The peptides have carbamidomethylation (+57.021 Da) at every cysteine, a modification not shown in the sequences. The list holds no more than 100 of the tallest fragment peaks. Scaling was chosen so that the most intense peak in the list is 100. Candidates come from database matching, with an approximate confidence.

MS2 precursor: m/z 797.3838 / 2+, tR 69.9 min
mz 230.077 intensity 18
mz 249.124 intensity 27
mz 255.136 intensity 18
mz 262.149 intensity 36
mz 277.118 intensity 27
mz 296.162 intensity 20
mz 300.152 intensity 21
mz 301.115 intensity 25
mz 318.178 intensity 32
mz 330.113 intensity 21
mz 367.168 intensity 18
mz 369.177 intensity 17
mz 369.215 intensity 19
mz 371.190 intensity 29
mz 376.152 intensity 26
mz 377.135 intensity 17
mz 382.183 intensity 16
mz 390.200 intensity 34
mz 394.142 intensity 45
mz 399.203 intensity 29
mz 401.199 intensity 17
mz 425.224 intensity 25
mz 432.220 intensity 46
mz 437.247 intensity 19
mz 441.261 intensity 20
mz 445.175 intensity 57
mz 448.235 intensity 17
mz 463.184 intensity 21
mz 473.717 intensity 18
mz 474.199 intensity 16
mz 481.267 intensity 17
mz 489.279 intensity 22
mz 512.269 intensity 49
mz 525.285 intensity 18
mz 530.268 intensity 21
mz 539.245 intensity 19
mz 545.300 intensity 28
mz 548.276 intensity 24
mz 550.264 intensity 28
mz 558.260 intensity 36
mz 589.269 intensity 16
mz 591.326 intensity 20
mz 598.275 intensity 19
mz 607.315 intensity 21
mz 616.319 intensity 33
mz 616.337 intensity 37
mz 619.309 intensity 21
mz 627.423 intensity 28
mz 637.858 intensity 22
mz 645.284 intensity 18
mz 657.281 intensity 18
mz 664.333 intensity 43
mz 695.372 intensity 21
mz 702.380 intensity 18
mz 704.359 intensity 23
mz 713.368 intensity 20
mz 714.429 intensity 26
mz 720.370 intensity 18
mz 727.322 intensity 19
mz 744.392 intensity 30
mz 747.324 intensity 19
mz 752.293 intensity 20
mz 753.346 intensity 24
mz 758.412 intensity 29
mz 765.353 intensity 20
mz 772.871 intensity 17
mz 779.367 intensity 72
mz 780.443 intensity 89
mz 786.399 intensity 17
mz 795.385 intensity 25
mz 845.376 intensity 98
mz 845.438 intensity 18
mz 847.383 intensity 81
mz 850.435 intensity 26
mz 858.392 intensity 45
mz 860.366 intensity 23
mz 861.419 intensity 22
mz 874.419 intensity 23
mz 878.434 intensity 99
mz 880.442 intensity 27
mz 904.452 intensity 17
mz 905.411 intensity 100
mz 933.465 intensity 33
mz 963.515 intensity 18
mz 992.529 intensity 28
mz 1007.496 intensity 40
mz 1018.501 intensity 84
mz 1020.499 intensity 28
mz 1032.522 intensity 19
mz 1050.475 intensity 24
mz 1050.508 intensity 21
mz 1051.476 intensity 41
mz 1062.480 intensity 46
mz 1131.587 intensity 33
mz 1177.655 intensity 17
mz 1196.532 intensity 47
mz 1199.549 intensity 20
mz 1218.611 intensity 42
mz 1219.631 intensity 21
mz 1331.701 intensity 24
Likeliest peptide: DM[+15.9949]LSILCEALDAAR
Estimated confidence: 99%
Neutral mass: 1592.753 Da | Order not fixed by the main ion series: D1-M2, C7-E8, D11-R14
Fragment annotation: {"y8": 905.411, "y9": 1018.501, "b4-18": 445.175, "b5-64": 512.269, "y4": 432.220, "y11": 1218.611, "y6": 616.337, "b5-18": 558.260, "y10": 1131.587, "y5": 545.300, "b3": 376.152, "y12": 1331.701, "b4": 463.184}

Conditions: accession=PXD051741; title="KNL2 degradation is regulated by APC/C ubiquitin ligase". Derived from Arabidopsis thaliana. Recorded for this sample: extract: IgG bead affinity purification, in-gel tryptic digest. The protease here was trypsin. Data acquired on maXis.